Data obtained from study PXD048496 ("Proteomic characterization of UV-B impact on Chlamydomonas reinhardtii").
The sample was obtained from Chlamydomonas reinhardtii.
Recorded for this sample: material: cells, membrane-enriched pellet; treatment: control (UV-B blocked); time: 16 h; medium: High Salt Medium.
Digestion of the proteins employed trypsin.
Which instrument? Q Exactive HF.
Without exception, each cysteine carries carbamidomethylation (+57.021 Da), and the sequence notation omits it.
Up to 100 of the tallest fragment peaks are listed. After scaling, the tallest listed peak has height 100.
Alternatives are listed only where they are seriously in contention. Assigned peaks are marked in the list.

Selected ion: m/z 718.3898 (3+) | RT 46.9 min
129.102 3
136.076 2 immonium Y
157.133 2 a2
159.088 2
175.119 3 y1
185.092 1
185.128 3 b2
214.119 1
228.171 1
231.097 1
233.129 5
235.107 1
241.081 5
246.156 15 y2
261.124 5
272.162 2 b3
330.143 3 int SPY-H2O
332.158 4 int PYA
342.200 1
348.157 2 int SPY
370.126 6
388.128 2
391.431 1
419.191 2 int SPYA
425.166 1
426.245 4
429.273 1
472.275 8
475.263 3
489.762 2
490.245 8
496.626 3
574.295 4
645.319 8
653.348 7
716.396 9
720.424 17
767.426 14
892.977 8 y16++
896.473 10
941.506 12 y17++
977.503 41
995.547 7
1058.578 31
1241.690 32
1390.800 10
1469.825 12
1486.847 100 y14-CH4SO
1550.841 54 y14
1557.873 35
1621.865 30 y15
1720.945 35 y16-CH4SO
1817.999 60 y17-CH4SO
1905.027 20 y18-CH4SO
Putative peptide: ALSPYAPPLM[+15.9949]RPLLANADAR
ID confidence: 0.90
Modified residues: oxidation on M10
Chemical formula: C96H157N27O27S
Precursor error: +0.6 ppm
Explained intensity: 54%
Backbone bonds with an ion: 7 of 19
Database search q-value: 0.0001
Protein match: Peptidase M20 dimerisation domain-containing protein (CHLRE_12g508500v5, A8IKB4)
Residues: 307-326
Species: Chlamydomonas reinhardtii
Precursor neutral mass: 2152.148 Da